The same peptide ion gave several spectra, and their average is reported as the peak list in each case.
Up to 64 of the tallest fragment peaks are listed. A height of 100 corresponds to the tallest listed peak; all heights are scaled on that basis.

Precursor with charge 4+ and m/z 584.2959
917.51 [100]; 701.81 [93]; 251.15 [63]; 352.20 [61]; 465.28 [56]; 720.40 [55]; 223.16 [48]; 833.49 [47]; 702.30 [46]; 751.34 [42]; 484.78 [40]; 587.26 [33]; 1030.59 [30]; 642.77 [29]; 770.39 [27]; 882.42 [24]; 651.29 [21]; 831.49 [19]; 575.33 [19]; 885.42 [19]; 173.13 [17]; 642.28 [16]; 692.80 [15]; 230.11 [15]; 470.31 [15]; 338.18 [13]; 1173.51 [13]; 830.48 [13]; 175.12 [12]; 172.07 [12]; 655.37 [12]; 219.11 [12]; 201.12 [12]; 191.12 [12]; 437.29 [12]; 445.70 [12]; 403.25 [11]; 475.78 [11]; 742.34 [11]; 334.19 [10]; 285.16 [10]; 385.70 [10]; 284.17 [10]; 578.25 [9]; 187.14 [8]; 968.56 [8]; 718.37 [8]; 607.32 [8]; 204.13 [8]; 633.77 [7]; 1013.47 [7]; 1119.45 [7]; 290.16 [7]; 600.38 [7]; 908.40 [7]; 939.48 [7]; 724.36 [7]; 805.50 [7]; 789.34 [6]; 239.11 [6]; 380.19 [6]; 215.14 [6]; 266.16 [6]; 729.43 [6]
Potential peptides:
  ITHIPTGIVTQC[Carbamidomethyl]QN[Deamidated]DRSQHK: high, 99%
Modified residues: carbamidomethylation on C12 and deamidation on N14 | Elemental formula: C97H160N32O33S | Monoisotopic mass: 2333.1546 Da | From protein: Peptide chain release factor RF2 (prfB, P07012) | Protein positions: 263-282
Peak identities: 701.81 y11++, 251.15 int. HI, 352.20 b3+, 465.28 b4+, 720.40 b7+, 223.16 int. HI-CO, 833.49 b8+, 702.30 y11++ iso1, 751.34 y12++, 587.26 y9++, 642.77 y10-NH3++, 770.39 y6+, 651.29 y10++, 885.42 y7+, 173.13 int. VT-CO, 642.28 y10-H2O++, 692.80 y11-H2O++, 230.11 int. TQ, 1173.51 y9+, 655.37 y5+, 201.12 int. VT, 437.29 a4+, 742.34 y12-H2O++, 334.19 b3-H2O+, 385.70 y6++, 284.17 y2+, 187.14 a2+, 1013.47 y8+, 805.50 a8+, 239.11 int. TH, 215.14 b2+, 266.16 y2-H2O+

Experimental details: Taxonomy: Escherichia coli. Acquired with HCD fragmentation.